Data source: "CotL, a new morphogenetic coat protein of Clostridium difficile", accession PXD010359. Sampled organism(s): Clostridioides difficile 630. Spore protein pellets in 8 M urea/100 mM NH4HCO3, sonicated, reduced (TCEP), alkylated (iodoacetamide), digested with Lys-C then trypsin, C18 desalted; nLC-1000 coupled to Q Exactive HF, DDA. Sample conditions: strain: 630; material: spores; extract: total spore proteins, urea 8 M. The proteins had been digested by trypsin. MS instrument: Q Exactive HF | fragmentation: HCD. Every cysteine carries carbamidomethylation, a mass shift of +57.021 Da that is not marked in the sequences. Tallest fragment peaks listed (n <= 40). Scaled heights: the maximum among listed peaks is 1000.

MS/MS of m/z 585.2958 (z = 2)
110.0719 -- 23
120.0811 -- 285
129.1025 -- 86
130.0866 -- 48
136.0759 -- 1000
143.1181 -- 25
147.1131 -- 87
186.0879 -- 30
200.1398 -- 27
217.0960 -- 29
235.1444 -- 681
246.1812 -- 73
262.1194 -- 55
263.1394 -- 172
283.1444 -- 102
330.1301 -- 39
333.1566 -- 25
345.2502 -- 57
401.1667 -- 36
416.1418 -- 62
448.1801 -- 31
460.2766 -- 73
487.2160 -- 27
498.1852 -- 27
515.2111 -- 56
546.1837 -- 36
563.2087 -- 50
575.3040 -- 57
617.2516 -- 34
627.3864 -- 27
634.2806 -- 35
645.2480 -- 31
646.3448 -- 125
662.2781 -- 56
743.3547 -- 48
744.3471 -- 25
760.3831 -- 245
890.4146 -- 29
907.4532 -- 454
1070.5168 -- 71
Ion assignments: imm(F) (120.0811); y1-H2O (129.1025); y1-NH3 (130.0866); imm(Y) (136.0759); y1 (147.1131); NA internal (186.0879); a2 (235.1444); y2 (246.1812); FN internal (262.1194); b2 (263.1394); DDV internal (330.1301); FNA internal (333.1566); y3 (345.2502); ADDV internal (401.1667); NADD internal (416.1418); FNAD internal (448.1801); y4 (460.2766); y5 (575.3040); y6 (646.3448); y7-NH3 (743.3547); y7 (760.3831); y8 (907.4532); y9 (1070.5168)
Candidates, best first:
* VYFNADDVVK, probability 0.99
Elemental formula: C54H80N12O17
Monoisotopic mass: 1168.5764 Da
Precursor mass error: +0.5 ppm
Share of listed intensity explained: 86%
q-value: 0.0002
Source protein: Pyruvate, phosphate dikinase (ppdK, Q181Z4)
Protein positions: 407-416